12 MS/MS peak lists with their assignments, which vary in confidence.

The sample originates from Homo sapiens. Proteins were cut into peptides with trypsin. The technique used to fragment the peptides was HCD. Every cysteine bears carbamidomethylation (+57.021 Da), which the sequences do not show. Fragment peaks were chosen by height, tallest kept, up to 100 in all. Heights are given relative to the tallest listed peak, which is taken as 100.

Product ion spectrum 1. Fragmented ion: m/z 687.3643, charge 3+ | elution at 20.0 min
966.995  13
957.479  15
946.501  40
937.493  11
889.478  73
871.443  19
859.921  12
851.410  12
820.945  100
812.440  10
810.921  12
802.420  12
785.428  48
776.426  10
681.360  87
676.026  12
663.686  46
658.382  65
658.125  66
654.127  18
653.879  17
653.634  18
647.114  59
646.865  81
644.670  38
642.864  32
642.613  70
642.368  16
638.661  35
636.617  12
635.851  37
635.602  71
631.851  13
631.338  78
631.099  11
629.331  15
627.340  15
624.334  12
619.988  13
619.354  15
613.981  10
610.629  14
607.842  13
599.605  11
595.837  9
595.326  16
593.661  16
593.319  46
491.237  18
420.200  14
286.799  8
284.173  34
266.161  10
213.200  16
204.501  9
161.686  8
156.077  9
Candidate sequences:
1. APNHAVVTRKDKEACVHK: 0.90
Monoisotopic mass: 2059.0745 Da
From protein: Serotransferrin (TF, P02787)
Location: 601-618
Precursor neutral mass: 2059.071 Da
Assigned peaks: 266.16 y2-H2O; 284.17 y2; 420.20 b4; 491.24 b5; 593.32 y15(3+); 595.33 b11(2+); 631.34 y16(3+); 663.69 y17(3+); 681.36 parent-H2O(3+); 776.43 y13-H2O(2+); 785.43 y13(2+); 812.44 y14-NH3(2+); 820.95 y14(2+); 871.44 y7; 889.48 y15(2+); 937.49 y16-H2O(2+); 946.50 y16(2+); 957.48 b17(2+)

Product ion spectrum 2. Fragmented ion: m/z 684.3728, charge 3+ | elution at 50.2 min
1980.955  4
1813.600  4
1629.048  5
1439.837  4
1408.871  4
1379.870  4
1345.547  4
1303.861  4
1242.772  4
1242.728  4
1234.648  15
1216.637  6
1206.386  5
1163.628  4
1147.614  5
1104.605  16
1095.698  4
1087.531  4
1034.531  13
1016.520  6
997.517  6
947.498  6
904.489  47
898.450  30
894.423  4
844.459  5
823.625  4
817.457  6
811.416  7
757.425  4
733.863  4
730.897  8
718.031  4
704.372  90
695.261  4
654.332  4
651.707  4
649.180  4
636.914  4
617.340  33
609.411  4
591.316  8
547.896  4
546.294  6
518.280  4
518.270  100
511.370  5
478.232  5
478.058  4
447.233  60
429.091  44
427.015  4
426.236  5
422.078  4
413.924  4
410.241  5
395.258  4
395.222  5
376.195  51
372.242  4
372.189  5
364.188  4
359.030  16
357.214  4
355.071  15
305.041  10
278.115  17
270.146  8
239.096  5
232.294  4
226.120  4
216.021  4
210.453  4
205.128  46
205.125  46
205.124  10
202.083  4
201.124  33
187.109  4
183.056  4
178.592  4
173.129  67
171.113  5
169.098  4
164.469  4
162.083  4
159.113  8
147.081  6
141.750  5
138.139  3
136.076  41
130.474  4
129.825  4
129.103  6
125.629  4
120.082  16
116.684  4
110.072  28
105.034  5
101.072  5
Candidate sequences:
1. SLYNLGGNKSISISVAAGGSR: 0.99
Monoisotopic mass: 2050.0807 Da
From protein: Keratin, type II cytoskeletal 3 (KRT3, P12035)
Location: 56-76
Precursor neutral mass: 2050.097 Da
Assigned peaks: 136.08 immonium Y; 159.11 int. SV-CO; 169.10 int. SV-H2O; 171.11 int. LG; 173.13 a2; 187.11 int. SV; 201.12 b2; 202.08 int. GGS; 278.12 int. YN; 364.19 b3; 376.20 y4; 447.23 y5; 478.23 b4; 518.27 y6; 591.32 b5; 617.34 y7; 704.37 y8; 730.90 y16(2+); 817.46 y9; 844.46 y18(2+); 904.49 y10; 947.50 b9; 1016.52 b10-H2O; 1034.53 b10; 1104.61 y12; 1147.61 b11; 1216.64 b12-H2O; 1234.65 b12

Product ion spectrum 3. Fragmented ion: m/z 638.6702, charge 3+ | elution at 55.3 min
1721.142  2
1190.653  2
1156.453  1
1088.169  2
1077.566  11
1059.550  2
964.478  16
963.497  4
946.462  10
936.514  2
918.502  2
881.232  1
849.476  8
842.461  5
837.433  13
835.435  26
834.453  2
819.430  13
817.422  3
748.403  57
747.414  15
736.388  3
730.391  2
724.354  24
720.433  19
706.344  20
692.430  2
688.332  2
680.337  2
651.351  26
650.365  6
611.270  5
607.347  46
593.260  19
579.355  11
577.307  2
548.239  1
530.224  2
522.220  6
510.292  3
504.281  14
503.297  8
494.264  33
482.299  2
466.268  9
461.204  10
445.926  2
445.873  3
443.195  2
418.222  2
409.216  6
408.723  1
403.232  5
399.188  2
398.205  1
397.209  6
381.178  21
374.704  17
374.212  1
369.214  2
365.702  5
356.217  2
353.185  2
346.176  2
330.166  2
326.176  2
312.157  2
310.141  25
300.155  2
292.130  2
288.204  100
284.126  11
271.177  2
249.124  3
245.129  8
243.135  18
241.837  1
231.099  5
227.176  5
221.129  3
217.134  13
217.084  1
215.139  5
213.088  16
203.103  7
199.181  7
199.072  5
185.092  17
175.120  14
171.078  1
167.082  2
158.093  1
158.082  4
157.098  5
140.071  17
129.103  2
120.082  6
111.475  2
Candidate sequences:
1. ETPPDALILESPFTN[Deamidated]IR: 0.99
Monoisotopic mass: 1912.9782 Da
From protein: Lysophosphatidylserine lipase ABHD12 (ABHD12, Q8N2K0)
Location: 263-279
Precursor neutral mass: 1912.989 Da
Assigned peaks: 120.08 immonium F; 157.10 int. SP-CO; 158.09 y1-NH3; 167.08 int. SP-H2O; 175.12 y1; 185.09 int. SP; 199.07 int. ES-H2O; 199.18 int. LI-CO; 203.10 a2; 213.09 b2-H2O; 215.14 int. LE-CO; 217.08 int. ES; 217.13 int. PF-CO; 221.13 int. FT-CO; 227.18 int. LI; 231.10 b2; 243.14 int. LE; 245.13 int. PF; 249.12 int. FT; 271.18 y2-NH3; 284.13 int. PDA; 288.20 y2; 300.16 a3; 310.14 b3-H2O; 312.16 int. LES-H2O; 326.18 y5(2+); 330.17 int. LES; 346.18 int. PFT; 365.70 y6-H2O(2+); 374.70 y6(2+); 381.18 int. PPDA; 397.21 int. PDAL; 403.23 y3; 409.22 y7-H2O(2+); 418.22 y7(2+); 461.20 int. ESPF; 494.26 int. PPDAL; 504.28 y4; 510.29 int. PDALI; 522.22 b5-H2O; 593.26 b6-H2O; 607.35 int. PPDALI; 611.27 b6; 651.35 y5; 706.34 b7-H2O; 724.35 b7; 730.39 y6-H2O; 748.40 y6; 817.42 y7-H2O; 819.43 b8-H2O; 835.44 y7; 837.43 b8; 842.46 y15(2+); 946.46 y8-H2O; 964.48 y8; 1059.55 y9-H2O; 1077.57 y9; 1190.65 y10

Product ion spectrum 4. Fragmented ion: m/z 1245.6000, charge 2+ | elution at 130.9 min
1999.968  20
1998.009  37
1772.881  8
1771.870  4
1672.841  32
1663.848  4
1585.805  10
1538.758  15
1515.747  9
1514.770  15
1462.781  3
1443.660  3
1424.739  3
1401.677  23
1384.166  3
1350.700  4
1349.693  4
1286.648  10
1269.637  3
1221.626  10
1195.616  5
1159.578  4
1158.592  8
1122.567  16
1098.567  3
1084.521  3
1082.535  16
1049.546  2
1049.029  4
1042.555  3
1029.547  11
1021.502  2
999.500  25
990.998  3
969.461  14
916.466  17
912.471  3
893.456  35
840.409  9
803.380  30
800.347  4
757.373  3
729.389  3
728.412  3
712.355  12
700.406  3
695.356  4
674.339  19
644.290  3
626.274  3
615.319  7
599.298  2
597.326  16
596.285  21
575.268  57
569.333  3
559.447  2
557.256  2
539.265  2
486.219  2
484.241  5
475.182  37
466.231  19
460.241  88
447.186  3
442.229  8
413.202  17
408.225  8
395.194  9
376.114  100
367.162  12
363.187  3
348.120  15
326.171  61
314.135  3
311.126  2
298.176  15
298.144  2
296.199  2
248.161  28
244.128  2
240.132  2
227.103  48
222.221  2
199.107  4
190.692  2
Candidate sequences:
1. DN[Deamidated]YVPEVSALDQEIIEVDPDTK: 0.70
2. DNYVPEVSALDQEIIEVDPDTK via the M+1 peak: 0.25
From protein: Small ribosomal subunit protein eS17 (RPS17, P08708)
Location: 82-103
Precursor neutral mass: 2489.185 Da
Assigned peaks (best match): 199.11 int. PE-CO; 227.10 int. PE; 248.16 y2; 314.14 int. PDT; 326.17 int. VPE; 363.19 y3; 376.11 b3-H2O; 413.20 int. PEVS; 442.23 y4-H2O; 460.24 y4; 475.18 b4-H2O; 484.24 int. PEVSA; 486.22 int. LDQE; 557.26 y5-H2O; 575.27 y5; 597.33 int. PEVSAL; 674.34 y6; 800.35 b7-H2O; 803.38 y7; 916.47 y8; 991.00 y18-NH3(2+); 999.50 y18(2+); 1029.55 y9; 1049.03 y19(2+); 1158.59 y10; 1269.64 y11-NH3; 1286.65 y11; 1401.68 y12; 1514.77 y13; 1585.81 y14; 1672.84 y15; 1998.01 y18

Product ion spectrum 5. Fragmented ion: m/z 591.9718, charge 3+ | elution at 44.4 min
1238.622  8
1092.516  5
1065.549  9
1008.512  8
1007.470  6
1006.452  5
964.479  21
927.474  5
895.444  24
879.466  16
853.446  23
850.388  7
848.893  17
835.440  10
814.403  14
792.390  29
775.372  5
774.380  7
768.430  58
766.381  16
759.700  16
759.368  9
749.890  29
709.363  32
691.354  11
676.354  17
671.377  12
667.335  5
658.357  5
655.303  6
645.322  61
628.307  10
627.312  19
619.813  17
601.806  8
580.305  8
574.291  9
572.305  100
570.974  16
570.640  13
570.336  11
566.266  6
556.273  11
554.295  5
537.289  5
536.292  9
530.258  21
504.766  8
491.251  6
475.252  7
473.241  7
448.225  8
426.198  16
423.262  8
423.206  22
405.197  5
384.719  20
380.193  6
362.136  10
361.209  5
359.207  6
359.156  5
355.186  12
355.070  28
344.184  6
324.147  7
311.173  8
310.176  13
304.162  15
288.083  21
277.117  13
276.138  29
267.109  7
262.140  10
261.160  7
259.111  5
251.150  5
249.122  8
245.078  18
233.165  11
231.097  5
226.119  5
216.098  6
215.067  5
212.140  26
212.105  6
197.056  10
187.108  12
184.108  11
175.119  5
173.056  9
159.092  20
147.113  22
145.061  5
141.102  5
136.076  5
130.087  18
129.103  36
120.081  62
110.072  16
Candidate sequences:
1. M[Oxidation]KFITEIWHPNVDK: 0.99
Monoisotopic mass: 1772.8920 Da
From protein: Ubiquitin-conjugating enzyme E2 G1 (UBE2G1, P62253)
Location: 72-85
Precursor neutral mass: 1772.894 Da
Assigned peaks: 110.07 immonium H; 120.08 immonium F; 129.10 y1-H2O; 130.09 y1-NH3; 147.11 y1; 159.09 immonium W; 212.11 b3(2+); 212.14 b2-CH4SO; 231.10 int. TE; 233.17 int. FI-CO; 259.11 b2-NH3; 261.16 int. FI; 262.14 y2; 276.14 b2; 311.17 int. PNV; 324.15 int. WH; 344.18 y3-NH3; 355.19 y6(2+); 359.21 b3-CH4SO; 361.21 y3; 405.20 b3-H2O; 423.21 b3; 426.20 int. PNVD; 448.23 y7(2+); 475.25 y4; 491.25 int. FITE; 504.77 y8(2+); 530.26 int. TEIW; 536.29 b4; 554.30 y5-H2O; 570.64 parent-CH4SO(3+); 570.97 parent-CH4SO(3+) isotope; 572.31 y5; 601.81 b9(2+); 619.81 y10(2+); 676.35 y11(2+); 691.35 y6-H2O; 709.36 y6; 749.89 y12(2+); 766.38 b6; 814.40 b13(2+); 879.47 b7; 895.44 y7; 1065.55 b8; 1238.62 y10

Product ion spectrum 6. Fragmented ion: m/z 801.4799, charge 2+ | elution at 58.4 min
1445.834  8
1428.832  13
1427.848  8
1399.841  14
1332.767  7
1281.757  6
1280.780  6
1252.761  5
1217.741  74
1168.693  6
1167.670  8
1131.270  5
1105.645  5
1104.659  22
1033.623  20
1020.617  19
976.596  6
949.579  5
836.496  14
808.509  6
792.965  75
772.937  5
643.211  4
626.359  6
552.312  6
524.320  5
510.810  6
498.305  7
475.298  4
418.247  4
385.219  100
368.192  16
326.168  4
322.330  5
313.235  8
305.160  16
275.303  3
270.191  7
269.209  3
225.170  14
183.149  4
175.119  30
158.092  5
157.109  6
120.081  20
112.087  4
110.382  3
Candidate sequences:
1. RLDLAGPLLAFLFR: 0.99
Monoisotopic mass: 1600.9453 Da
From protein: DNA-directed RNA polymerase II subunit RPB2 (POLR2B, P30876)
Location: 392-405
Precursor neutral mass: 1600.945 Da
Assigned peaks: 112.09 immonium R-NH3; 120.08 immonium F; 157.11 y1-H2O; 158.09 y1-NH3; 175.12 y1; 270.19 b2; 305.16 y2-NH3; 368.19 b3-NH3; 385.22 b3; 418.25 y3-NH3; 475.30 b9(2+); 498.31 b4; 510.81 b10(2+); 552.31 b5-NH3; 626.36 b6; 792.97 parent-NH3(2+); 808.51 a8; 836.50 b8; 949.58 b9; 976.60 y8; 1020.62 b10; 1033.62 y9; 1104.66 y10; 1167.67 b11; 1217.74 y11; 1280.78 b12; 1332.77 y12; 1399.84 a13; 1427.85 b13; 1428.83 y13-NH3; 1445.83 y13

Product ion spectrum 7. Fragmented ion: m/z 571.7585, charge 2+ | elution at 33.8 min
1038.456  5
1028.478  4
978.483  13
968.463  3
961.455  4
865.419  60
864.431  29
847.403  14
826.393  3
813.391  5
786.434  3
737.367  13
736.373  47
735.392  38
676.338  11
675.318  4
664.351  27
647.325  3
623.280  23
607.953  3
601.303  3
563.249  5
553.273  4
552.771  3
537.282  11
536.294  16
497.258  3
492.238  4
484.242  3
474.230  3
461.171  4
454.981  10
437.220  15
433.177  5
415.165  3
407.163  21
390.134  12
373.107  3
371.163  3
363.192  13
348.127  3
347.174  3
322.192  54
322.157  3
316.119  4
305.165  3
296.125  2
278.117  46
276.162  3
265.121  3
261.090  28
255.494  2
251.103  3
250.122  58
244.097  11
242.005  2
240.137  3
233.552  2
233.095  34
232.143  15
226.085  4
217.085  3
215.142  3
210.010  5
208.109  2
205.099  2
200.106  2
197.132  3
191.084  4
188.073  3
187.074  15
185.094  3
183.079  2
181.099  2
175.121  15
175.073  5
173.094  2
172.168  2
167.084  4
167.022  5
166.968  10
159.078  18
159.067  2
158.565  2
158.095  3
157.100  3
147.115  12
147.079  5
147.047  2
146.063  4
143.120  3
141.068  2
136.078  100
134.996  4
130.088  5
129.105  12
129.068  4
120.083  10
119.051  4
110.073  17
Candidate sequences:
1. YNEAQVDFR via the M+1 peak: 0.85
2. YNEAQ[Deamidated]VDFR: 0.05
Monoisotopic mass: 1140.5200 Da
From protein: Syntaxin-3 (STX3, Q13277)
Location: 134-142
Precursor neutral mass: 1141.502 Da (M+1 peak)
Assigned peaks (best match): 120.08 immonium F; 136.08 immonium Y; 158.10 y1-NH3; 175.12 y1; 200.11 int. AQ; 226.09 int. NE-H2O; 244.10 int. NE; 250.12 a2; 261.09 b2-NH3; 278.12 b2; 305.17 y2-NH3; 322.19 y2; 390.13 b3-NH3; 407.16 b3; 437.22 y3; 461.17 b4-NH3; 536.29 y4; 647.33 y5-NH3; 664.35 y5; 735.39 y6; 847.40 y7-NH3; 864.43 y7; 961.46 y8-NH3; 978.48 y8
Probable second peptide in the scan: NYELMESEK (2+), giving 147.12 y1; 363.19 y3; 492.24 y4; 623.28 y5; 1028.48 y8

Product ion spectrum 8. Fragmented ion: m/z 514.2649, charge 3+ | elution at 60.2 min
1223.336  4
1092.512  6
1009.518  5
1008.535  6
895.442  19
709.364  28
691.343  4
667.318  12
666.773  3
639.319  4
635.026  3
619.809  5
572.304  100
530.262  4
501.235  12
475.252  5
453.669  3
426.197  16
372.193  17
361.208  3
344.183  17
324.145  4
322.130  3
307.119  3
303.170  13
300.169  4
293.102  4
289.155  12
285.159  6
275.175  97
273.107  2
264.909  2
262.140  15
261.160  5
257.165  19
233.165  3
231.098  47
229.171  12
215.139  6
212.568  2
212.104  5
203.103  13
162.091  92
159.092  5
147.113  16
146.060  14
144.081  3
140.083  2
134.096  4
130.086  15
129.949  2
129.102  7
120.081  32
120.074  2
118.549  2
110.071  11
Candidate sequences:
1. [Acetyl]-FITEIWHPNVDK: 0.99
Monoisotopic mass: 1539.7722 Da
From protein: Ubiquitin-conjugating enzyme E2 G1 (UBE2G1, P62253)
Location: 74-85
Precursor neutral mass: 1539.773 Da
Assigned peaks: 110.07 immonium H; 120.08 immonium F; 129.10 y1-H2O; 130.09 y1-NH3; 147.11 y1; 159.09 immonium W; 162.09 a1; 203.10 int. TE-CO; 212.10 int. PN; 215.14 int. IT; 231.10 int. TE; 262.14 y2; 275.18 a2; 285.16 b2-H2O; 300.17 int. IW; 303.17 b2; 324.15 int. WH; 344.18 y3-NH3; 361.21 y3; 426.20 int. PNVD; 475.25 y4; 530.26 int. TEIW; 572.30 y5; 619.81 y10(2+); 691.34 y6-H2O; 709.36 y6; 895.44 y7; 1008.54 y8

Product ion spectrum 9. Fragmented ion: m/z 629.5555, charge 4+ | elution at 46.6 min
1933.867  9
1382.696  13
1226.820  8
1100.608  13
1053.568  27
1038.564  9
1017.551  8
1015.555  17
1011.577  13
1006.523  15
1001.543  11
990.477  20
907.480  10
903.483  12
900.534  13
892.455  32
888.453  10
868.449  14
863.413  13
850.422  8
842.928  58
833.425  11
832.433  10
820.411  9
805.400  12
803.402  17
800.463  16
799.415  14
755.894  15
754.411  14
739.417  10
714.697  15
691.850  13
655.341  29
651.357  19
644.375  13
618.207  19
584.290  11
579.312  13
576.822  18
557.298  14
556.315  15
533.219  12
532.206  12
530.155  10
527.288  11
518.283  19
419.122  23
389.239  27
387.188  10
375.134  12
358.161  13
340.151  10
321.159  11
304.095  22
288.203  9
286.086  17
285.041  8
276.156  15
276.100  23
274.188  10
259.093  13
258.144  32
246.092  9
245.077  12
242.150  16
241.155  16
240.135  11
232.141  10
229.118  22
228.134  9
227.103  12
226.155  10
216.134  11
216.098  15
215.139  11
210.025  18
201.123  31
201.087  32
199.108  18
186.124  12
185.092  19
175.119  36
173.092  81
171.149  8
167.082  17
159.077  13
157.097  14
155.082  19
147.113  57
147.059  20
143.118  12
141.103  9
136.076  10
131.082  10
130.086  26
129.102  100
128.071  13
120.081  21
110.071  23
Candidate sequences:
1. [Carbamyl]-AEMEDLVSSKDDVGKNVHELEK: 0.99
Monoisotopic mass: 2514.1908 Da
From protein: Myosin-11 (MYH11, P35749)
Location: 1511-1532
Precursor neutral mass: 2514.193 Da
Assigned peaks: 110.07 immonium H; 129.10 y1-H2O; 130.09 y1-NH3; 147.11 y1; 216.10 a2; 258.14 y2-H2O; 276.16 y2; 340.15 int. EDL-H2O; 358.16 int. EDL; 375.13 b3; 389.24 y3; 518.28 y4; 527.29 y9(2+); 576.82 y10(2+); 655.34 y5; 691.85 y12(2+); 754.41 y6; 755.89 y13(2+); 799.42 y14(2+); 842.93 y15(2+); 868.45 y7; 892.46 y16(2+); 1006.52 y18(2+); 1053.57 y9; 1382.70 y12

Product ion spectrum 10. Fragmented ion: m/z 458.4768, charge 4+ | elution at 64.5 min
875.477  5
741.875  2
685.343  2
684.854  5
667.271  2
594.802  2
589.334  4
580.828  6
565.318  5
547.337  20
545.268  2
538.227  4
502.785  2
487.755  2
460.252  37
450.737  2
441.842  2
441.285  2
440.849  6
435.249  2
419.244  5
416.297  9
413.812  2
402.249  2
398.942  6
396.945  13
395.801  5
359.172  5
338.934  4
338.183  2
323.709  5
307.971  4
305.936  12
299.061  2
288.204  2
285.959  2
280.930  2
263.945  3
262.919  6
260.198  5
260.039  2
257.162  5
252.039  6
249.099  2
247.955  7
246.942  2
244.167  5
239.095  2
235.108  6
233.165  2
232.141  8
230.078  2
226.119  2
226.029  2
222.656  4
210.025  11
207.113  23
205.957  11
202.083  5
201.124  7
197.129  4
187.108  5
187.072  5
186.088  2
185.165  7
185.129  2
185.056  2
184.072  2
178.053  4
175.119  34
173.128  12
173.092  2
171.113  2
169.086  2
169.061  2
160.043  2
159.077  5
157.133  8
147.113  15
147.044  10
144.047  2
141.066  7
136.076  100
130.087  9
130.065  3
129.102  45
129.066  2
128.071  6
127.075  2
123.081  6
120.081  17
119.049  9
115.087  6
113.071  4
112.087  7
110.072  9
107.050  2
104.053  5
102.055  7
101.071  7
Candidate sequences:
1. YANNSN[Deamidated]YKNDVMIRK: 0.75
2. YANN[Deamidated]SNYKNDVMIRK: 0.10
3. YANNSNYKN[Deamidated]DVMIRK: 0.10
Precursor neutral mass: 1829.878 Da
Assigned peaks (best match): 104.05 immonium M; 112.09 immonium R-NH3; 129.10 y1-H2O; 130.09 y1-NH3; 136.08 immonium Y; 147.11 y1; 207.11 a2; 235.11 b2; 323.71 y5(2+); 416.30 y3; 547.34 y4; 684.85 y11(2+); 741.88 y12(2+); 875.48 y7

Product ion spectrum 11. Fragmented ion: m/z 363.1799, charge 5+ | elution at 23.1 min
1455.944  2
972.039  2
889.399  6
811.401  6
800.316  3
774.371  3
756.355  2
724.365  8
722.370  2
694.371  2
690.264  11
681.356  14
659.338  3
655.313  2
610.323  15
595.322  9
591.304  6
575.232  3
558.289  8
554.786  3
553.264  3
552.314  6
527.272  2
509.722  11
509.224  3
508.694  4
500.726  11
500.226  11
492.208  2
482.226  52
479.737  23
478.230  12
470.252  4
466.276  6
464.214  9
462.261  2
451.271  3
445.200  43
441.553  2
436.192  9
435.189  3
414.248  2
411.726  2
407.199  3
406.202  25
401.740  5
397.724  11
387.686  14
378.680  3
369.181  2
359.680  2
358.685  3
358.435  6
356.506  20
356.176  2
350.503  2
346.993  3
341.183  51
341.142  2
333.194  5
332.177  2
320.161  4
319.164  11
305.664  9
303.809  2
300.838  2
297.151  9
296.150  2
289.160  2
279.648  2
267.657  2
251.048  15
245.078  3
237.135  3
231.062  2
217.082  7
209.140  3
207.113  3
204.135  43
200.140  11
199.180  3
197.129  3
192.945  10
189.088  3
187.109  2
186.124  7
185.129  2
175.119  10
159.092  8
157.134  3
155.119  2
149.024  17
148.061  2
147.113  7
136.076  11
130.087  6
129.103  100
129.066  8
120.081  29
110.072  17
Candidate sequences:
1. AKKDDTDDEIAKYDGK: 0.99
Monoisotopic mass: 1810.8585 Da
From protein: Calnexin (CANX, P27824)
Location: 88-103
Precursor neutral mass: 1810.863 Da
Assigned peaks: 129.10 y1-H2O; 130.09 y1-NH3; 136.08 immonium Y; 147.11 y1; 157.13 int. IA-CO; 185.13 int. IA; 186.12 y2-H2O; 187.11 y2-NH3; 189.09 int. DT-CO; 200.14 b2; 204.14 y2; 217.08 int. DT; 231.06 int. DD; 245.08 int. DE; 279.65 b5(2+); 297.15 y5-NH3(2+); 305.66 y5(2+); 319.16 y3; 332.18 y6-H2O(2+); 341.18 y6(2+); 378.68 b7-H2O(2+); 387.69 b7(2+); 397.72 y7(2+); 436.19 b8-H2O(2+); 445.20 b8(2+); 464.21 y4-H2O; 478.23 int. AKYD; 482.23 y4; 509.72 b9(2+); 558.29 b5; 610.32 y5; 659.34 b6; 681.36 y6; 756.36 b7-H2O; 774.37 b7; 889.40 b8

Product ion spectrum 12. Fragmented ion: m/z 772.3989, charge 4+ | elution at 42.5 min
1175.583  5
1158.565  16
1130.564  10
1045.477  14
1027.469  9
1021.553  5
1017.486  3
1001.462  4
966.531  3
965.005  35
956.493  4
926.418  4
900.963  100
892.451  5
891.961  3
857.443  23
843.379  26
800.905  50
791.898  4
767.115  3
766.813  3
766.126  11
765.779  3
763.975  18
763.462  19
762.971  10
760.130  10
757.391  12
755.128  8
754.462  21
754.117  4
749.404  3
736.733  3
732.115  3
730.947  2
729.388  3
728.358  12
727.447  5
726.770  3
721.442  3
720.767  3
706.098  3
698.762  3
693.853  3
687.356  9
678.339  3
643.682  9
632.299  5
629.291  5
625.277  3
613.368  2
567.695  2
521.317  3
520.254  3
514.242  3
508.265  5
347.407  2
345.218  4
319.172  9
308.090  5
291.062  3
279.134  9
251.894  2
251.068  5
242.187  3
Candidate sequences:
1. DRDLEVDTTLKSLSQQIENIRSPEGSR: 0.90
Monoisotopic mass: 3085.5640 Da
From protein: Collagen alpha-1(I) chain (COL1A1, P02452)
Location: 1226-1252
Precursor neutral mass: 3085.566 Da
Assigned peaks: 242.19 int. LK; 319.17 y3; 508.27 y9(2+); 514.24 b9-H2O(2+); 629.29 b5; 632.30 y6; 643.68 y17(3+); 678.34 b12-H2O(2+); 687.36 b12(2+); 728.36 b6; 757.39 y13(2+); 791.90 y14-H2O(2+); 800.91 y14(2+); 843.38 b7; 857.44 y15(2+); 891.96 y16-H2O(2+); 892.45 y16-NH3(2+); 900.96 y16(2+); 926.42 b8-H2O; 956.49 y17-NH3(2+); 965.01 y17(2+); 1017.49 a9; 1021.55 y18(2+); 1027.47 b9-H2O; 1045.48 b9; 1130.56 a10; 1158.57 b10